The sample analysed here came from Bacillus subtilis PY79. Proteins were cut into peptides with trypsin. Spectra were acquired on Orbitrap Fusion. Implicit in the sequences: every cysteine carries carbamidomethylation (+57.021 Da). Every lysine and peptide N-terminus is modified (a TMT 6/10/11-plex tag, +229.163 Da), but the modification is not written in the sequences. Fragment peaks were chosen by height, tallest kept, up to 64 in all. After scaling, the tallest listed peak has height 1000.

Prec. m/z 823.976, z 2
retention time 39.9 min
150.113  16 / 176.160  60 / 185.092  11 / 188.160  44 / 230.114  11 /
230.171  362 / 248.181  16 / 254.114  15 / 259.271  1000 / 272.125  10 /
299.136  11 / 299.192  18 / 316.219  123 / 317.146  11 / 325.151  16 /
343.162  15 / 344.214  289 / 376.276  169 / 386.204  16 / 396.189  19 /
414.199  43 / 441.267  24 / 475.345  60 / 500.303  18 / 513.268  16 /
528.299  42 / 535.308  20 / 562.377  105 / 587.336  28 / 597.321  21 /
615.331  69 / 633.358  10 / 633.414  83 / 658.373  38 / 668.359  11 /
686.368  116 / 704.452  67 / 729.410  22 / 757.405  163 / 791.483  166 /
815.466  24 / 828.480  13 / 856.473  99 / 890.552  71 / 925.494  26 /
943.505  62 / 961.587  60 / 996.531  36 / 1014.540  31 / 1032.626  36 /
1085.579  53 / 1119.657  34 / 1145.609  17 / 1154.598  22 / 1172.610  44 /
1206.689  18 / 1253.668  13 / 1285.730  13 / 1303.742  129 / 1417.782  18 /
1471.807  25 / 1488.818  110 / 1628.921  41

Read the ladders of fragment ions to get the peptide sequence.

The precursor ion at m/z 823.976 carries charge 2+, so its neutral mass is 1645.937 Da.

y ladder, read from the C-terminal end, beginning with water plus a proton (19.018):
y1 376.276: +357.258 = K(+229.16)
y2 475.345: +99.069 = V
y3 562.377: +87.032 = S
y4 633.414: +71.037 = A
y5 704.452: +71.038 = A
y6 791.483: +87.031 = S
y7 890.552: +99.069 = V
y8 961.587: +71.035 = A
y9 1032.626: +71.039 = A
y10 1119.657: +87.031 = S
y11 1206.689: +87.032 = S
y12 1303.742: +97.053 = P
Mass difference, last y ion to MH+: 343.20 = N with the terminal +229.16

b ladder (N-terminus first), start = proton (1.007):
b1 344.214: +343.207 = N with the terminal +229.16
b2 441.267: +97.053 = P
b3 528.299: +87.032 = S
b4 615.331: +87.032 = S
b5 686.368: +71.037 = A
b6 757.405: +71.037 = A
b7 856.473: +99.068 = V
b8 943.505: +87.032 = S
b9 1014.540: +71.035 = A
b10 1085.579: +71.039 = A
b11 1172.610: +87.031 = S
Delta (MH+ - H2O - last b): 456.32 = a mass that would fit K(+229.16) + V

This spectrum was matched to NPSSAAVSAASVK, which has a computed mass of 1645.940 Da.

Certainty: firm
Marked peaks: 185.092 = internal PS, 230.114 = internal SAA, 230.171 = whole tag, 254.114 = internal PSS-H2O, 272.125 = internal PSS, 316.219 = a1, 317.146 = internal SSAA, 343.162 = internal PSSA, 344.214 = b1, 376.276 = y1, 414.199 = internal PSSAA, 441.267 = b2, 475.345 = y2, 500.303 = a3, 513.268 = internal PSSAAV, 528.299 = b3, 562.377 = y3, 587.336 = a4, 597.321 = b4-H2O, 615.331 = b4, 633.414 = y4, 658.373 = a5, 668.359 = b5-H2O, 686.368 = b5, 704.452 = y5, 729.410 = a6, 757.405 = b6, 791.483 = y6, 815.466 = precursor-NH3^2, 828.480 = a7, 856.473 = b7, 890.552 = y7, 925.494 = b8-H2O, 943.505 = b8, 961.587 = y8, 996.531 = b9-H2O, 1014.540 = b9, 1032.626 = y9, 1085.579 = b10, 1119.657 = y10, 1154.598 = b11-H2O, 1172.610 = b11, 1206.689 = y11, 1253.668 = b12-H2O, 1285.730 = y12-H2O, 1303.742 = y12